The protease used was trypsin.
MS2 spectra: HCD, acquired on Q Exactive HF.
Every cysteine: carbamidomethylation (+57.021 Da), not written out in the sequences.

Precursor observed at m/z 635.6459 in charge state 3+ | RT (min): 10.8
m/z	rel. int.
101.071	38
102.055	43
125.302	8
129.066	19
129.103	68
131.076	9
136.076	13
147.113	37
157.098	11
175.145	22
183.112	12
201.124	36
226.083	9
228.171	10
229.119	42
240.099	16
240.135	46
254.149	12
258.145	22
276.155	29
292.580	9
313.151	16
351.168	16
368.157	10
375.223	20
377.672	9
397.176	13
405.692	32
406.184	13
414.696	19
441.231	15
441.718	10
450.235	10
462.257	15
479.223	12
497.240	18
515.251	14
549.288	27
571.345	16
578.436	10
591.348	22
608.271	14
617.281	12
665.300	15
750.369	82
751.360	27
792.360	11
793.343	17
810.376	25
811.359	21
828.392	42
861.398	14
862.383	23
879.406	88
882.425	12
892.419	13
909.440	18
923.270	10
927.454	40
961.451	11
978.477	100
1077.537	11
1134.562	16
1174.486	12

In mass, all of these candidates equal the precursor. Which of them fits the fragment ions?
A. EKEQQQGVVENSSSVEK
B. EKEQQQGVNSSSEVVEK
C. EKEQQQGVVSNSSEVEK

Best fit: A
The b and y ions that match come to 15 for A, 11 for B and 13 for C.

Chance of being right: 99%
Identified fragments: 101.071 imm. Q, 102.055 a1, 129.103 y1-H2O, 147.113 y1, 157.098 internal GV, 201.124 internal VE-CO, 229.119 internal VE, 240.135 b2-H2O, 258.145 b2, 276.155 y2, 313.151 b5-H2O 2+, 375.223 y3, 377.672 b6-NH3 2+, 405.692 b7-H2O 2+, 406.184 b7-NH3 2+, 414.696 b7 2+, 462.257 y4, 497.240 b4-H2O, 515.251 b4, 549.288 y5, 750.369 y7, 751.360 y14-NH3 2+, 810.376 b7-H2O, 811.359 b7-NH3, 828.392 b7, 861.398 y8-H2O, 862.383 y8-NH3, 879.406 y8, 909.440 b8-H2O, 927.454 b8, 961.451 y9-NH3, 978.477 y9, 1077.537 y10, 1134.562 y11